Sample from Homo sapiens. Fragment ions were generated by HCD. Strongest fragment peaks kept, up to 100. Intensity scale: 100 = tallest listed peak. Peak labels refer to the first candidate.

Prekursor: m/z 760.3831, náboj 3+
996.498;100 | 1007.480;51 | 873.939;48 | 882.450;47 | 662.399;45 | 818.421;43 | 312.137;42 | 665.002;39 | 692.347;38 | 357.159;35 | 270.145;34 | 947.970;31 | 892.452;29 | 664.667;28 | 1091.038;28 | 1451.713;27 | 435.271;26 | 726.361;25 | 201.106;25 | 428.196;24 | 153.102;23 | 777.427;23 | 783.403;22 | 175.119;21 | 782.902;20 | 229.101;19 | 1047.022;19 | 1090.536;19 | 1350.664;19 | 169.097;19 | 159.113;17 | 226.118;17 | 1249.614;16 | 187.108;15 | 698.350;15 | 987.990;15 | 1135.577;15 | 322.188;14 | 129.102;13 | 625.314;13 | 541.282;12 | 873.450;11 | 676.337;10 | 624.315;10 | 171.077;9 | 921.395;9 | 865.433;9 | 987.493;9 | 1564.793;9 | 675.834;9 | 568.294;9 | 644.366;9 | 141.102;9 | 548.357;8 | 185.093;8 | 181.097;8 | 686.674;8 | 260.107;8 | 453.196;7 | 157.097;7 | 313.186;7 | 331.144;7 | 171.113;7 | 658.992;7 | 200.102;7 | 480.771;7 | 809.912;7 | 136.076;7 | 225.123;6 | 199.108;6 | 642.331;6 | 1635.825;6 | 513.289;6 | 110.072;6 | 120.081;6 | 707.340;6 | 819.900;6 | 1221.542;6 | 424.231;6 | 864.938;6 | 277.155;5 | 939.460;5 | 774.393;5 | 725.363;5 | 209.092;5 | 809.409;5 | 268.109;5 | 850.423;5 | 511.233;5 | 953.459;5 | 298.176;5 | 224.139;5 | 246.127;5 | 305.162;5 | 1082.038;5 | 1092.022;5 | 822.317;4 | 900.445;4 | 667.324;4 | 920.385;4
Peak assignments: 996.50 (y17^2) | 1007.48 (y8) | 873.94 (y15-NH3^2) | 882.45 (y15^2) | 662.40 (y5) | 818.42 (y14^2) | 665.00 (y17^3 13C) | 357.16 (int PMQ) | 270.15 (b3-H2O) | 947.97 (y16^2) | 892.45 (y7) | 664.67 (y17^3) | 1091.04 (y19^2 13C) | 1451.71 (y12) | 435.27 (y3) | 726.36 (y12^2) | 201.11 (int PM-CO) | 428.20 (int PMQA) | 777.43 (y6) | 783.40 (y13^2 13C) | 175.12 (y1) | 782.90 (y13^2) | 229.10 (int PM) | 1047.02 (y18^2) | 1090.54 (y19^2) | 1350.66 (y11) | 169.10 (b2-H2O) | 159.11 (a2) | 1249.61 (y10) | 187.11 (b2) | 698.35 (y18^3) | 987.99 (y17-NH3^2) | 1135.58 (y9) | 322.19 (y2) | 625.31 (y10^2) | 541.28 (int PMQAL) | 873.45 (y15-H2O^2) | 676.34 (y11^2 13C) | 987.49 (y17-H2O^2) | 1564.79 (y13) | 675.83 (y11^2) | 568.29 (y9^2) | 548.36 (y4) | 181.10 (int TP-H2O) | 260.11 (int MQ) | 313.19 (int QAL) | 331.14 (int MQA) | 171.11 (int TP-CO) | 200.10 (int QA) | 809.91 (y14-NH3^2) | 199.11 (int TP) | 642.33 (int PMQALT) | 1635.83 (y14) | 120.08 (F immonium) | 939.46 (y16-NH3^2) | 774.39 (y13-NH3^2) | 809.41 (y14-H2O^2) | 305.16 (y2-NH3) | 667.32 (y11-NH3^2)
Plausible peptides:
  VSTPMQALTTNKDDDNILFR 0.99
Theoretical neutral mass: 2278.1263 Da
Explained intensity: 76%
Source protein: Interleukin-6 receptor subunit alpha (IL6R, P08887)
Taxon: Homo sapiens
Precursor neutral mass: 2278.127 Da